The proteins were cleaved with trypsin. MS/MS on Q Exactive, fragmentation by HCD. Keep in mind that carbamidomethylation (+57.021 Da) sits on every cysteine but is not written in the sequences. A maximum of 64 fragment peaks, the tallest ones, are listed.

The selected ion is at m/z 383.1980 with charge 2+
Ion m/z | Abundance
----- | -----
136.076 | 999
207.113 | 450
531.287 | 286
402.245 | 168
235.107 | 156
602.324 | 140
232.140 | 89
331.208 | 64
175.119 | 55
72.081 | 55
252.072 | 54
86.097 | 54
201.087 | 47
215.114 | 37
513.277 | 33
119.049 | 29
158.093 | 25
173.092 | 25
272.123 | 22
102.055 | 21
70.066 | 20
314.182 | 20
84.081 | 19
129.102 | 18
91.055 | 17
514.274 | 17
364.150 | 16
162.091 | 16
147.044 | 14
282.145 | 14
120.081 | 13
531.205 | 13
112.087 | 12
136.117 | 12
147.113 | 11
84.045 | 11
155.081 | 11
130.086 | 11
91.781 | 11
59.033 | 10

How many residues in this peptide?
Residues: 7.

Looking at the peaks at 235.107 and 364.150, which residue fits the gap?
Difference 129.043, in line with glutamate (E) (residue mass 129.043).

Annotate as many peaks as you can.
y1 +R at 175.12, y2 +G at 232.14, y3 +V at 331.21, y4 +A at 402.25, y5 +E at 531.29, y6 +A at 602.32, b2 +YA at 235.11, b3 +E at 364.15, y1-NH3 at 158.09, y2-NH3 at 215.11, y3-NH3 at 314.18, y5-H2O at 513.28, a2 at 207.11, internal-AE-CO at 173.09, internal-AE at 201.09, internal-AEA at 272.12, V immonium at 72.08, E-H2O immonium at 84.05, E immonium at 102.06, R-NH3 immonium at 112.09, Y immonium at 136.08

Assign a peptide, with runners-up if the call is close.
YAEAVGR [high, 99%]

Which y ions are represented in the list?
y1, y2, y3, y4, y5 and y6.